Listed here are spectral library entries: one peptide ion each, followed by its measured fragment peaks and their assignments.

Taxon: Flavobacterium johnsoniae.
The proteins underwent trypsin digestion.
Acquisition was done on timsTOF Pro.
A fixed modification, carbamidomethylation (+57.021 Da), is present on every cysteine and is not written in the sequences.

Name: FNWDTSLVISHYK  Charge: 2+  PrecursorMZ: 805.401
300.189 | 435 = int. SLV
534.272 | 1000 = y4
647.350 | 455 = y5
648.356 | 538
659.372 | 421
674.848 | 283 = y11 2+
698.269 | 214
718.277 | 331
734.387 | 207
746.413 | 421 = y6
796.395 | 421 = p-H2O 2+
808.474 | 400
928.430 | 207
948.522 | 255
1047.578 | 159 = y9
1048.583 | 290
1136.604 | 262
1162.616 | 166 = y10
1163.616 | 214 = y10 iso1
Match probability: 0.99

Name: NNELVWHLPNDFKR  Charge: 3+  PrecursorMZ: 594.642
212.065 | 66 = b2-NH3
229.089 | 323 = b2
262.148 | 87
282.070 | 83
324.144 | 122 = int. WH
358.133 | 311 = b3
423.211 | 125
438.704 | 102 = b7-NH3 2+
445.242 | 85 = y7 2+
479.256 | 106
508.300 | 105
513.781 | 242 = y8 2+
531.323 | 79
536.296 | 99 = int. LVWH
559.959 | 65
571.950 | 74
572.624 | 68
574.965 | 71
575.295 | 105
588.961 | 192 = p-NH3 3+
606.823 | 205 = y9 2+
618.722 | 74
637.340 | 76
679.360 | 80 = y5
693.223 | 65
768.407 | 68 = y12-H2O 2+
776.408 | 1000 = y6
831.916 | 165
834.426 | 103 = y13 2+
835.442 | 96
889.481 | 65 = y7
890.492 | 101
891.481 | 78
1028.547 | 89
1213.635 | 243
1311.698 | 274 = y10
1424.785 | 573 = y11
1553.828 | 774 = y12
1632.822 | 196
1730.843 | 362
Match probability: 0.99